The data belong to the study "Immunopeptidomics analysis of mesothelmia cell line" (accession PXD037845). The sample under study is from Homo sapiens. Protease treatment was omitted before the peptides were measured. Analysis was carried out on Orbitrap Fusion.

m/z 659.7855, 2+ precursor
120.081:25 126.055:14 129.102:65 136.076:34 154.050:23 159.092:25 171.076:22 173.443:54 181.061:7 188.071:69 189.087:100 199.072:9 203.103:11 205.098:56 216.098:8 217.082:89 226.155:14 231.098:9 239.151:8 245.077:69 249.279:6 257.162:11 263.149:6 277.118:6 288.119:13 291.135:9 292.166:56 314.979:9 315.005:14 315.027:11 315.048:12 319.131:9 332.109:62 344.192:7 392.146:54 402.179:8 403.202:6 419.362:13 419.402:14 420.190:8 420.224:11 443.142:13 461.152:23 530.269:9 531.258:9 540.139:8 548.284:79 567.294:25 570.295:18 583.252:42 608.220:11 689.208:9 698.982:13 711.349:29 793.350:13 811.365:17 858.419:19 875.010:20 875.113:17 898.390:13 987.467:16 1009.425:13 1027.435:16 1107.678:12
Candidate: SEDEFYKQSW (prob. 99%)
Modified residues: none; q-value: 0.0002; Protein: G-protein coupled receptor-associated sorting protein 2 (GPRASP2, Q96D09); Position in protein: 330-339; Residues whose order the peaks leave open: S1-E2
Matched peaks:
y_1	205.098
y_3	420.190
y_4	548.284
y_5	711.349
y_6	858.419
y_7	987.467
b_2	217.082
b_3	332.109
b_4	461.152
b_5	608.220
b_8	1027.435
y_3-H2O	402.179
y_4-H2O	530.269
y_4-NH3	531.258
b_2-H2O	199.072
b_4-H2O	443.142
b_8-H2O	1009.425
a_2	189.087
internal QS	216.098
internal ED	245.077
internal KQ	257.162
internal EF	277.118
internal YK	292.166
internal KQS	344.192
internal DEF	392.146
internal YKQ	420.224
internal FYKQ	567.294
imm F	120.081
imm Y	136.076
imm W	159.092